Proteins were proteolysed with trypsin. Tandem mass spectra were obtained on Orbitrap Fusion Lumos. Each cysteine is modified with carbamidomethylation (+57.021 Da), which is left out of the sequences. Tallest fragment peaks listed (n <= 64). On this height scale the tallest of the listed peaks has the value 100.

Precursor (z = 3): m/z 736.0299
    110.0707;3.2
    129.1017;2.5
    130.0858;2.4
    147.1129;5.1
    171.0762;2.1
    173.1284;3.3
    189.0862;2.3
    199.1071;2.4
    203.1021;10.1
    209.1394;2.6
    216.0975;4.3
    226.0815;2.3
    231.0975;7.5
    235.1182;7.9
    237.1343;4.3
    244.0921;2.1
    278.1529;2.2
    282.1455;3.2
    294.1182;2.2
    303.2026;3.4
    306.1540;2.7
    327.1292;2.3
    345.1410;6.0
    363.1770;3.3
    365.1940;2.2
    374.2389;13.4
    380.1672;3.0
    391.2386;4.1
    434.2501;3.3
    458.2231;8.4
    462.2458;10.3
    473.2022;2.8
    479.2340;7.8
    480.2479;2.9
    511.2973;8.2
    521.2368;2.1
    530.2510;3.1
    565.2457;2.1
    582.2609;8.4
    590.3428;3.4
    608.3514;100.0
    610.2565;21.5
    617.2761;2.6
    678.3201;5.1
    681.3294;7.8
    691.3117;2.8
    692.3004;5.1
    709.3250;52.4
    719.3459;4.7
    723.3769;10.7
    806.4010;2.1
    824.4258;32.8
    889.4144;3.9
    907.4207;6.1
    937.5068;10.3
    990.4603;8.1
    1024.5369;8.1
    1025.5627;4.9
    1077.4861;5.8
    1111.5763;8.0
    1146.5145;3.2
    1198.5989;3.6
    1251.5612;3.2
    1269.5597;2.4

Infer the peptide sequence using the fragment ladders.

The precursor at m/z 736.0299 with charge 3+ has a neutral mass of 2205.068 Da.

From a start of water plus a proton (19.018), the y ions read from the C-terminal end:
y1 147.1129: +128.0951 = K
y? 303.2026: +156.0897 = possibly R, or G + V
y? 374.2389: +71.0363 = A
y? 511.2973: +137.0584 = H
y? 608.3514: +97.0541 = P
y? 723.3769: +115.0255 = D
y? 824.4258: +101.0489 = T
y? 937.5068: +113.0810 = L/I
y? 1024.5369: +87.0301 = S
y? 1111.5763: +87.0394 = S
y? 1198.5989: +87.0226 = S
Last y ion to whole peptide (MH+): 1007.48 = unidentified residues

The b series goes from the N-terminus, and its starting value is a proton (1.007):
b2 231.0975: +230.0902 = possibly E + T, or M + V
b3 345.1410: +114.0435 = N
b4 473.2022: +128.0612 = Q
b5 610.2565: +137.0543 = H
b6 709.3250: +99.0685 = V
b8 907.4207: +198.0957 = possibly P + T
b? 1269.5597: +362.1390 = unidentified residues

b 907.4207 plus y 1198.5989 differs from the neutral mass plus two protons by 101.06 = T

These steps get as far as [gap 230.0902]NQHV[gap 198.0957]TSSSLTDPHA[gap 156.0897]K, leaving the gaps open. Mass does not tell L from I, so L stands for either.

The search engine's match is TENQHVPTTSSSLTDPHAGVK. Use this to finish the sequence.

230.0902 Da is TE, whose residues add up to 230.090.
198.0957 Da is PT, whose residues add up to 198.100.
156.0897 Da is GV, whose residues add up to 156.090.
Calculated mass 2205.066 Da; observed 2205.068 Da.

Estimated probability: 0.99
Peaks accounted for:
110.0707,immonium H
129.1017,y1-H2O
130.0858,y1-NH3
147.1129,y1
171.0762,int. TS-H2O
189.0862,int. TS
199.1071,int. PT
203.1021,a2
209.1394,int. HV-CO
216.0975,int. EN-CO
226.0815,int. EN-H2O
231.0975,b2
235.1182,int. PH
237.1343,int. HV
244.0921,int. EN
303.2026,y3
306.1540,int. PHA
327.1292,b3-H2O
345.1410,b3
363.1770,int. PHAG
365.1940,int. QHV
374.2389,y4
380.1672,int. NQH
462.2458,int. QHVP
473.2022,b4
479.2340,int. NQHV
511.2973,y5
582.2609,a5
608.3514,y6
610.2565,b5
681.3294,a6
691.3117,b6-H2O
692.3004,b6-NH3
709.3250,b6
723.3769,y7
824.4258,y8
889.4144,b8-H2O
907.4207,b8
937.5068,y9
990.4603,b9-H2O
1024.5369,y10
1077.4861,b10-H2O
1111.5763,y11
1198.5989,y12
1251.5612,b12-H2O
1269.5597,b12